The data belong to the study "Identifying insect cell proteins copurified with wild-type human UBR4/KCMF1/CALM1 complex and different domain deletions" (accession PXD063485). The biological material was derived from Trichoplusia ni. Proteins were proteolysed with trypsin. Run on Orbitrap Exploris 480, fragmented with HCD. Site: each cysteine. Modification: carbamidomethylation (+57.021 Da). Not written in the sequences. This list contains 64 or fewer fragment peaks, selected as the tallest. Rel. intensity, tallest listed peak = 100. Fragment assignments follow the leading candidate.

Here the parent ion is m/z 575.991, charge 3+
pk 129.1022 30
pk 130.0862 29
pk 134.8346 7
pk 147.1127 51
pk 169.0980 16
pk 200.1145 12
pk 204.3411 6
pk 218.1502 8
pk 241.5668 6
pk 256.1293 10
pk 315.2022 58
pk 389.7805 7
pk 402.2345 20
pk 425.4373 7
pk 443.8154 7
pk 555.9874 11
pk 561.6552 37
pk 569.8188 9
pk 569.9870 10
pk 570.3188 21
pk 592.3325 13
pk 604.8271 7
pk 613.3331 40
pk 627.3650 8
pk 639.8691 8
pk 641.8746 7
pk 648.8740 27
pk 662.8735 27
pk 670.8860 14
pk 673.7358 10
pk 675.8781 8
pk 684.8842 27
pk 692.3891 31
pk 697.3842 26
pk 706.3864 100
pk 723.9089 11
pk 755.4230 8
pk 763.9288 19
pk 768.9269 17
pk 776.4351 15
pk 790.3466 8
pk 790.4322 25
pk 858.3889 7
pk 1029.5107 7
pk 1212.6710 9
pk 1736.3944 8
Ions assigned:
* 147.1127 = y1 +K
* 218.1502 = y2 +A
* 315.2022 = y3 +P
* 402.2345 = y4 +S
* 763.9288 = y15++
* 200.1145 = b1 +(carb)-R
* 569.8188 = b10++
* 613.3331 = b11++ +S
* 662.8735 = b12++ +V
* 706.3864 = b13++ +S
* 790.4322 = b15++ +PA
* 129.1022 = y1-H2O
* 130.0862 = y1-NH3
* 755.4230 = y15-NH3++
* 604.8271 = b11-NH3++
* 697.3842 = b13-H2O++
* 569.9870 = precursor-H2O+++
* 570.3188 = precursor-NH3+++
* 169.0980 = internal PA
* 256.1293 = internal SPA
Best candidate: (carb)-RPVRTVSTPTSVSPAK (confidence 35%)